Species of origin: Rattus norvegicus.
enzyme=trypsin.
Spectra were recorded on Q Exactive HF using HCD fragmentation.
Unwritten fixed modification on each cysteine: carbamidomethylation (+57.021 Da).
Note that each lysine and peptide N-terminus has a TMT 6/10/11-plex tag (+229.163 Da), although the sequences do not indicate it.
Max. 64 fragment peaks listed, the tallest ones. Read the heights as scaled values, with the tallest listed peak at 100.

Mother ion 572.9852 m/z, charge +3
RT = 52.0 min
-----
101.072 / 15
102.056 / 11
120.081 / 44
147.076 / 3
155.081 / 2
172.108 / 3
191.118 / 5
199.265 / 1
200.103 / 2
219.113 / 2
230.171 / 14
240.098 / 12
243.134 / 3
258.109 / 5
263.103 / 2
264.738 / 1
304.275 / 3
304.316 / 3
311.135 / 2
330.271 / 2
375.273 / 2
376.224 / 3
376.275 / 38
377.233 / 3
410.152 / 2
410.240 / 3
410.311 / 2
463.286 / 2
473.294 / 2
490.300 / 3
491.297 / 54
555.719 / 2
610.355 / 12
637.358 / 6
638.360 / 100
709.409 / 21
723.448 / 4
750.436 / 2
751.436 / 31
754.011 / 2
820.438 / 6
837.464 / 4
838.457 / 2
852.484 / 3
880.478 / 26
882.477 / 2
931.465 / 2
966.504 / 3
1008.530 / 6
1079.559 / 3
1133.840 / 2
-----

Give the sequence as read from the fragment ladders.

The 3+ precursor ion, m/z 572.9852, has neutral mass 1715.934 Da.

The y ions, taken from the C-terminus, build up from water plus a proton (19.018):
y1 376.275: +357.257 = K(+229.16)
y2 491.297: +115.022 = D
y4 709.409: +218.112 = possibly A + F (order not shown)
y5 837.464: +128.055 = Q
y6 966.504: +129.040 = E
What remains between the final y ion and the whole peptide (MH+)? 750.44 = a gap, not read here

b ladder from the N-terminus, baseline proton = 1.007:
b1 377.233: +376.226 = F with the terminal +229.16
b3 638.360: +261.127 = possibly F + N (order not shown)
b4 751.436: +113.076 = L/I
b5 880.478: +129.042 = E
b6 1008.530: +128.052 = Q
b7 1079.559: +71.029 = A
From: last b ion; to: whole peptide (MH+ - H2O); difference: 619.37 = a gap, not read here

Between the cleavages of b 1079.559 and y 491.297, by the precursor mass: 147.09 = F

Result: F[261.127]LEQAFDK, incomplete where a mass is shown. Read L as L or I.

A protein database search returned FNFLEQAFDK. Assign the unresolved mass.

Gap 261.127 -> NF (261.111)
Whole peptide: calculated 1715.929 Da, measured 1715.934.

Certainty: near certain
Ions assigned: 376.275: y(1) +K, 491.297: y(2) +D, 709.409: y(4) +AF, 837.464: y(5) +Q, 966.504: y(6) +E, 377.233: b(1) +F, 638.360: b(3) +NF, 751.436: b(4) +L, 880.478: b(5) +E, 1008.530: b(6) +Q, 1079.559: b(7) +A, 473.294: y(2)-H2O, 820.438: y(5)-NH3, 410.240: y(5)-H2O 2+, 463.286: a(2), 610.355: a(3), 852.484: a(5), 172.108: internal QA-CO, 191.118: internal AF-CO, 200.103: internal QA, 219.113: internal AF, 240.098: internal EQ-H2O, 243.134: internal LE, 258.109: internal EQ, 263.103: internal FD, 101.072: Imm-Q, 102.056: Imm-E, 120.081: Imm-F, 230.171: tag ion